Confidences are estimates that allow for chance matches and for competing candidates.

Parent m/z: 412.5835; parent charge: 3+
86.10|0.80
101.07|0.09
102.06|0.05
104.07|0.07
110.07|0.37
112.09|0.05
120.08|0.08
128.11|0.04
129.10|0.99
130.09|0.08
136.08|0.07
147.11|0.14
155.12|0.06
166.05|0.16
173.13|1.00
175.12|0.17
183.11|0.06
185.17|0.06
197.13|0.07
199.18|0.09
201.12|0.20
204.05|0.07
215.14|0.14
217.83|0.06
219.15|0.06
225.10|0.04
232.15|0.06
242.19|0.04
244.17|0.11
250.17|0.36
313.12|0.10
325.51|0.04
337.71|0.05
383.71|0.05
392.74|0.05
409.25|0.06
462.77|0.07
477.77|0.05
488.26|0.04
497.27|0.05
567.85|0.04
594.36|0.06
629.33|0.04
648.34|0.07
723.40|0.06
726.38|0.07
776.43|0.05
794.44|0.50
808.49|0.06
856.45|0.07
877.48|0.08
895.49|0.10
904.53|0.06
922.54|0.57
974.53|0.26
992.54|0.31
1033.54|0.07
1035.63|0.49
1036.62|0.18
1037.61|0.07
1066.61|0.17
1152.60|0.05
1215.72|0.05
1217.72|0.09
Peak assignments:
- 147.11: y1 +K
- 409.25: y3 +YV
- 594.36: y5 +GK
- 723.40: y6 +E
- 794.44: y7 +A
- 922.54: y8 +K
- 1035.63: y9 +I
- 567.85: y10²⁺ +V
- 201.12: b2 +TV
- 129.10: y1-H2O
- 130.09: y1-NH3
- 776.43: y7-H2O
- 904.53: y8-H2O
- 183.11: b2-H2O
- 173.13: a2
- 242.19: int IK
- 86.10: imm(L/I)
- 102.06: imm(E)
- 136.08: imm(Y)
Proposed peptide: TVIKAEGKYVK
Confidence: 99%
Competing matches: n/a
Modifications: none
Precursor error: +0.1 ppm
Intensity explained: 54%
Bonds covered: 8 of 10
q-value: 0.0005
Protein: Inositol 1,4,5-trisphosphate-gated calcium channel ITPR3 (ITPR3, Q14573)
Protein's organism: Homo sapiens
Observed mass: 1234.729 Da
Residues the ladder does not order: G7-K8, Y9-V10

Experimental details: Derived from Homo sapiens. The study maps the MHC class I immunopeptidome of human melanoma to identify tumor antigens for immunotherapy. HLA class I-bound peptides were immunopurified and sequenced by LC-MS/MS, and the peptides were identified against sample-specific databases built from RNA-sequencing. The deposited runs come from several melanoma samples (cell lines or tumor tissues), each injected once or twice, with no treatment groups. Conditions of this sample: extract: MHC class I immunoprecipitated peptides. No protease step here; the peptides were measured undigested. The mass spectrometer was orbitrap.